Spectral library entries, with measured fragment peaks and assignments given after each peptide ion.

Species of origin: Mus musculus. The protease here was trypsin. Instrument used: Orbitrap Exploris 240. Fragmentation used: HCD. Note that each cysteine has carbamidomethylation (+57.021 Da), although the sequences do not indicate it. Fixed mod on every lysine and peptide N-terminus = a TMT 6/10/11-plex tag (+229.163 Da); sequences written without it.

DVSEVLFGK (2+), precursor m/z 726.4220
1) 110.070,25
2) 120.079,24 F immonium
3) 136.074,21
4) 158.090,4
5) 159.089,4
6) 173.126,4
7) 173.147,7
8) 175.117,7
9) 175.154,4
10) 176.157,6
11) 183.146,5
12) 186.150,5
13) 188.157,8
14) 216.094,4
15) 217.078,4 int SE
16) 228.104,10
17) 230.166,99 whole tag
18) 248.177,26
19) 273.208,12
20) 316.145,9 int VSE
21) 330.265,3
22) 331.213,6
23) 345.192,57 b1
24) 359.207,10
25) 376.270,38 y1
26) 416.264,16 a2
27) 433.291,38 y2
28) 444.259,23 b2
29) 478.280,4
30) 491.295,3
31) 503.296,4 a3
32) 505.310,5
33) 506.274,13
34) 531.289,22 b3
35) 538.324,3
36) 539.270,4
37) 577.345,4
38) 580.357,52 y3
39) 605.340,13
40) 632.336,28 a4
41) 642.318,8 b4-H2O
42) 660.330,100 b4
43) 661.400,7
44) 693.438,49 y4
45) 717.415,6 precursor-H2O++
46) 731.402,18 a5
47) 759.396,76 b5
48) 792.504,21 y5
49) 844.482,7 a6
50) 847.478,10
51) 854.468,4 b6-H2O
52) 872.478,49 b6
53) 921.544,10 y6
54) 991.548,7 y7-NH3
55) 1008.577,22 y7
56) 1019.544,16 b7
57) 1076.562,7 b8
58) 1093.599,5
59) 1094.579,7
60) 1107.643,15 y8
61) 1222.665,9
62) 1293.701,26
63) 1294.702,39
64) 1297.710,25
Conf.: 99%

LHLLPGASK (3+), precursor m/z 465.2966
1) 110.070,16 H immonium
2) 118.424,9
3) 148.554,8
4) 155.079,17 int PG
5) 180.134,8
6) 183.415,8
7) 185.940,8
8) 203.359,8
9) 205.950,8
10) 223.641,8 y2-NH3++
11) 226.659,12
12) 228.103,17
13) 228.595,8
14) 230.167,23 whole tag
15) 237.113,8
16) 296.411,9
17) 343.249,29 b1
18) 344.708,28 y5++
19) 358.215,8
20) 376.271,14 y1
21) 381.541,8
22) 389.649,8
23) 410.683,7
24) 452.311,22 a2
25) 463.300,28 y2
26) 470.947,9
27) 471.753,8
28) 476.645,7
29) 477.113,7
30) 480.305,96 b2
31) 534.337,28 y3
32) 540.752,8
33) 565.396,15 a3
34) 569.491,8
35) 591.356,100 y4
36) 593.389,55 b3
37) 615.583,9
38) 688.408,52 y5
39) 706.468,9 b4
40) 764.910,8
41) 937.415,9
42) 1002.229,9
43) 1092.399,9
44) 1159.838,9
45) 1194.025,9
46) 1382.647,9
47) 1408.130,9
48) 1432.832,8
Conf.: 99%

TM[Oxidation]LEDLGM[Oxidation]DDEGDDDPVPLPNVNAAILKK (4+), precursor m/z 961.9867
1) 110.070,5
2) 120.079,10
3) 136.074,12
4) 169.131,12 int PV-CO
5) 183.146,16 int PL-CO
6) 197.125,8 int PV
7) 201.120,6
8) 211.141,10 int PL
9) 212.099,21 int PN
10) 228.102,18
11) 228.112,6
12) 230.166,14 whole tag
13) 311.167,13 int PNV
14) 363.168,10
15) 376.269,15 y1
16) 430.702,6
17) 444.698,17
18) 478.247,5 b2
19) 494.231,15
20) 509.327,7 y10+++
21) 515.866,6 y5++
22) 551.385,8 y6++
23) 567.766,6
24) 591.328,6 b3
25) 602.277,22
26) 608.404,20 y7++
27) 656.373,6 b4-CH4SO
28) 657.936,17 y8++
29) 661.435,7
30) 714.954,8 y9++
31) 720.369,7 b4
32) 725.328,10
33) 733.524,9 y2
34) 754.971,8 y10-NH3++
35) 760.498,6
36) 762.979,5
37) 763.482,100 y10++
38) 771.394,21 b5-CH4SO
39) 820.022,6 y11++
40) 826.462,28
41) 835.392,26 b5
42) 846.602,16 y3
43) 868.548,40 y12++
44) 884.479,9 b6-CH4SO
45) 888.391,10
46) 941.501,6 b7-CH4SO
47) 948.474,18 b6
48) 959.688,10 y4
49) 987.452,14
50) 1005.493,14 b7
51) 1030.725,10 y5
52) 1088.528,6 b8-CH4SO
53) 1089.619,6
54) 1101.764,6 y6
55) 1115.534,7
56) 1134.525,5 b8-H2O
57) 1203.552,12 b9-CH4SO
58) 1215.801,16 y7
59) 1318.585,6 b10-CH4SO
60) 1335.615,11
61) 1370.841,5
62) 1437.665,5
63) 1525.969,9 y10
64) 1736.096,5 y12
Conf.: 99%

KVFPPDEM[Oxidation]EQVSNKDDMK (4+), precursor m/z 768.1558
1) 213.084,6 int PD
2) 230.166,57 whole tag
3) 248.177,8
4) 280.216,17
5) 294.213,20 b1++
6) 310.135,8 int PPD
7) 329.749,44
8) 343.256,8
9) 343.746,50 b2++
10) 376.270,20 y1
11) 395.286,7
12) 403.283,56
13) 417.280,100 b3++
14) 439.176,8 int PPDE
15) 443.812,6
16) 465.805,12 b4++
17) 507.309,38 y2
18) 559.424,7 a1
19) 571.844,40 b6++
20) 587.418,38 b1
21) 604.830,7 y6++
22) 622.333,21 y3
23) 622.369,7
24) 622.869,8
25) 636.364,16 b7++
26) 636.865,18 b7++ isotope
27) 648.344,27 y7++
28) 658.490,8 a2
29) 675.431,7
30) 676.429,9
31) 677.881,9
32) 686.484,31 b2
33) 697.878,10 y8++
34) 698.380,16 y8++ isotope
35) 725.020,8
36) 725.352,15
37) 730.894,9
38) 731.144,8
39) 737.357,12 y4
40) 742.905,11
41) 746.686,7
42) 748.401,9
43) 752.404,48
44) 752.655,43
45) 761.907,11 y9++
46) 762.407,11 y9++ isotope
47) 805.556,19 a3
48) 806.427,8
49) 806.930,11
50) 826.425,10 y10++
51) 826.928,12 y10++ isotope
52) 833.551,51 b3
53) 868.448,10
54) 932.466,8
55) 932.967,13
56) 950.164,8
57) 950.495,22
58) 990.477,9
59) 1038.502,17
60) 1039.004,24
61) 1087.027,13
62) 1087.528,32
63) 1138.560,7
64) 1295.680,10 y7
Conf.: 99%